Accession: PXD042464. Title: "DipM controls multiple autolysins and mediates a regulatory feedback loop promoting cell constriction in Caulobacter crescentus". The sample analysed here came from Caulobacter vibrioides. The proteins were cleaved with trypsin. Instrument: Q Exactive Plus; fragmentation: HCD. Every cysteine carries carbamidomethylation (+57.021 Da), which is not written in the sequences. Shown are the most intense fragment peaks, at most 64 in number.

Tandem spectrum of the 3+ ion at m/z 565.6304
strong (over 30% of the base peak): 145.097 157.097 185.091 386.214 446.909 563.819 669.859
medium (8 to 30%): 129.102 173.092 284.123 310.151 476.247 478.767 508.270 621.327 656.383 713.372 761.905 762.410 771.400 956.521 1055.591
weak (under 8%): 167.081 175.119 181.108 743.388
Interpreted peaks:
ion	m/z
int(VG-CO)	129.102
a2	145.097
int(VG)	157.097
int(PS-H2O)	167.081
b2	173.092
y1	175.119
int(PS)	185.091
int(PDA)	284.123
y4	386.214
y10++	478.767
y16+++	508.270
y12++	563.819
y13++	621.327
y7	656.383
y14++	669.859
y15++	713.372
y16++	761.905
y16++ iso1	762.410
y8	771.400
y10	956.521
y11	1055.591
Shortlist:
- TAPSPDAVGKDAAKPGGR (0.99)
Modifications: none; Chemical formula: C71H119N23O25; Mass error: -3.2 ppm; Share of listed intensity explained: 91%; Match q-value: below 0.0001; Residues the ladder does not order: T1-A2, G9-K10, A12-K14, P15-G17